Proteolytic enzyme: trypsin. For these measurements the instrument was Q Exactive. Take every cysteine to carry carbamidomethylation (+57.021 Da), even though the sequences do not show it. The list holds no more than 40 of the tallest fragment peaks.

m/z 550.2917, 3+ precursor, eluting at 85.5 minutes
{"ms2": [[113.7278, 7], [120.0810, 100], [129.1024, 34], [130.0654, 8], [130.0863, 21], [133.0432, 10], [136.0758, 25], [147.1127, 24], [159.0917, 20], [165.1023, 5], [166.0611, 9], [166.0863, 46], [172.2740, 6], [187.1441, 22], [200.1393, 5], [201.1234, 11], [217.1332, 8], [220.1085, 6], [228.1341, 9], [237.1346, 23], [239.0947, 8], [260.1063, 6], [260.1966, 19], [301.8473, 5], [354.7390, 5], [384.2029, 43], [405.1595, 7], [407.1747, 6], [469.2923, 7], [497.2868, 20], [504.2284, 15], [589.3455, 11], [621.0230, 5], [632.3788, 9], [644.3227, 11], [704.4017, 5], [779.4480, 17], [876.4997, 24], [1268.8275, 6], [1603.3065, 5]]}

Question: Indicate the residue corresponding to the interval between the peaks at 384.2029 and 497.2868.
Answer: Peak-to-peak difference 113.0839; matches leucine or isoleucine (L/I), residue mass 113.0841.

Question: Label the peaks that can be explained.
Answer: y1+ +K 147.1127 | y2+ +L 260.1966 | y3++ +I 187.1441 | y5+ +CV 632.3788 | y6+ +F 779.4480 | y7+ +P 876.4997 | b2+ +VH 237.1346 | b3+ +F 384.2029 | b4+ +L 497.2868 | b5+ +M(+15.99) 644.3227 | y1-H2O+ 129.1024 | y1-NH3+ 130.0863 | a4+ 469.2923 | internal CV 260.1063 | internal PFC 405.1595 | internal FCV 407.1747 | internal PFCV 504.2284 | imm. F 120.0810 | imm. C(cam) 133.0432

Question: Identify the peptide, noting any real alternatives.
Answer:
- VHFLM(+15.99)EPFCVILK (99%)

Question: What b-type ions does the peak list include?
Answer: b2, b3, b4 and b5.